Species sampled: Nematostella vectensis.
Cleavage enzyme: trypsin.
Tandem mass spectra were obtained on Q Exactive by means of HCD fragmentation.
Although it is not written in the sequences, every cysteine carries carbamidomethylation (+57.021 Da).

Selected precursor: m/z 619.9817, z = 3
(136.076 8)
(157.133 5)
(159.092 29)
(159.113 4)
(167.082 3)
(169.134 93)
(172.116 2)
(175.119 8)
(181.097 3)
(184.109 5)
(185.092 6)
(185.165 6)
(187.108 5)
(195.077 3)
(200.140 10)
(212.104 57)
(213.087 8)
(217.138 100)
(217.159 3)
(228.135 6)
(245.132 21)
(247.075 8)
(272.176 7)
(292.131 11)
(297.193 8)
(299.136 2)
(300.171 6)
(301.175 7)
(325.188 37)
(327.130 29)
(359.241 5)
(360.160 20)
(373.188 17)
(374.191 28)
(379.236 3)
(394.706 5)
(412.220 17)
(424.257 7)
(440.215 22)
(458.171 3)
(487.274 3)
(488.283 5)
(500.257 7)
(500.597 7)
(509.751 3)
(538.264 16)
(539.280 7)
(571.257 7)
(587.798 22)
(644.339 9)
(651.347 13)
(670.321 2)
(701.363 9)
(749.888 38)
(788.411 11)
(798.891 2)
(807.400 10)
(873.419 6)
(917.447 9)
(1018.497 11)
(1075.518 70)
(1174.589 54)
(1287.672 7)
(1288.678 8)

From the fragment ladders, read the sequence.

In neutral form, the 3+ precursor at m/z 619.9817 has a mass of 1856.923 Da.

In the y series, reading runs from the C-terminus and begins at water plus a proton (19.018):
y1 175.119: +156.101 = R
y3 359.241: +184.122 = a mass that would fit A + L/I
y4 488.283: +129.042 = E
y5 651.347: +163.064 = Y
y6 788.411: +137.064 = H
y7 917.447: +129.036 = E
y8 1018.497: +101.050 = T
y9 1075.518: +57.021 = G
y10 1174.589: +99.071 = V
y11 1287.672: +113.083 = L/I
From the last y ion to the intact peptide (MH+): 570.26 = a stretch that the mass alone does not identify

For the b series, read from the N-terminus and start from a proton (1.007):
b2 245.132: +244.125 = a mass that would fit F + P, or L/I + M
b3 360.160: +115.028 = D
b5 571.257: +211.097 = a mass that would fit N + P

The steps fix <244.125>D<211.097>LVGTEHYE<184.122>R, where a mass stands for residues that they leave open. I and L are not distinguished.

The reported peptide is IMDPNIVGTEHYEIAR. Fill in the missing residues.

IM accounts for the 244.125 gap (calc. 244.125).
PN accounts for the 211.097 gap (calc. 211.096).
IA accounts for the 184.122 gap (calc. 184.121).
Its calculated mass is 1856.909 Da, and the precursor gives 1856.923.

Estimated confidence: 99%
Labelled peaks: 136.076 imm(Y), 175.119 y1, 184.109 PN-28 internal, 185.092 DP-28 internal, 200.140 NI-28 internal, 212.104 PN internal, 213.087 DP internal, 217.138 a2, 228.135 NI internal, 245.132 b2, 247.075 MD internal, 325.188 PNI internal, 327.130 DPN internal, 359.241 y3, 360.160 b3, 394.706 y6^2, 424.257 PNIV internal, 440.215 DPNI internal, 458.171 MDPN internal, 488.283 y4, 500.257 y13^3, 509.751 y8^2, 538.264 y9^2, 571.257 b5, 587.798 y10^2, 644.339 y11^2, 651.347 y5, 701.363 y12^2, 749.888 y13^2, 788.411 y6, 798.891 y14-17^2, 807.400 y14^2, 917.447 y7, 1018.497 y8, 1075.518 y9, 1174.589 y10, 1287.672 y11, 1288.678 y11 iso1